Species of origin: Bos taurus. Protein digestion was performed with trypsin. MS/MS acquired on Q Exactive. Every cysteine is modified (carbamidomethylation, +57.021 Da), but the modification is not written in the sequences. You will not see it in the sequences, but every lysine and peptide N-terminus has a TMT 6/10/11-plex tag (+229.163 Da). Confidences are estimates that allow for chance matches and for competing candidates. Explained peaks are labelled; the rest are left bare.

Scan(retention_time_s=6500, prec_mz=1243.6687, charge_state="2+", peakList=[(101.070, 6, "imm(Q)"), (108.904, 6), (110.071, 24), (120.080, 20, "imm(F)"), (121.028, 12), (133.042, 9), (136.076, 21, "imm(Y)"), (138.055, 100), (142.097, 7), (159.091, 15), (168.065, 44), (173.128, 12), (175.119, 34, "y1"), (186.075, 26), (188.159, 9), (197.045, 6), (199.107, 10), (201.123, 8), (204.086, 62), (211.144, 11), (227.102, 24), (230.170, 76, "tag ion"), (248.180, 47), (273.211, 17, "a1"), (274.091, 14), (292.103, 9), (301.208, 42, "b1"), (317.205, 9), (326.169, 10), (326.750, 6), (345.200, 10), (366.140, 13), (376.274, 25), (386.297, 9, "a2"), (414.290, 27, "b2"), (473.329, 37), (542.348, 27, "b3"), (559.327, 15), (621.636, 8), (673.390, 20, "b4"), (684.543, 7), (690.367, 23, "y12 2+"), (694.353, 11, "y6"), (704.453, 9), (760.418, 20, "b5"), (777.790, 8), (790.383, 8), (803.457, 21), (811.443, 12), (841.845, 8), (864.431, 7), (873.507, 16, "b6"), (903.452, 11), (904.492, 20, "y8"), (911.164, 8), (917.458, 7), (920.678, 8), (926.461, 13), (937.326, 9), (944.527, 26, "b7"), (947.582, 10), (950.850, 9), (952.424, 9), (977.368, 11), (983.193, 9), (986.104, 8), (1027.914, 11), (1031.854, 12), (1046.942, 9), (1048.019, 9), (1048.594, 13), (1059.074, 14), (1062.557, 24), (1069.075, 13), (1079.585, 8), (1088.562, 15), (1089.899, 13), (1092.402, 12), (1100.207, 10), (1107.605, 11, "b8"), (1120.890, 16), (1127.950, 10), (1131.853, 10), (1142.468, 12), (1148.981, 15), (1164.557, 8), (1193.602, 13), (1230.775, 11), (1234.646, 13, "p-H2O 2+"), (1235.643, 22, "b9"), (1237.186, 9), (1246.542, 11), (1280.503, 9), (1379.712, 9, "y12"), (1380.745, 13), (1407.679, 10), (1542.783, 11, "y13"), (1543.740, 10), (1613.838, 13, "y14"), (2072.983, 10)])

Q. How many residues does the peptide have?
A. Length: 20 residues.

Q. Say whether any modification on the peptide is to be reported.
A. No modifications to list.

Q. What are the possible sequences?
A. ALQMSLAYQFVTPLTSMTVR
How sure: 99%
Next best: none found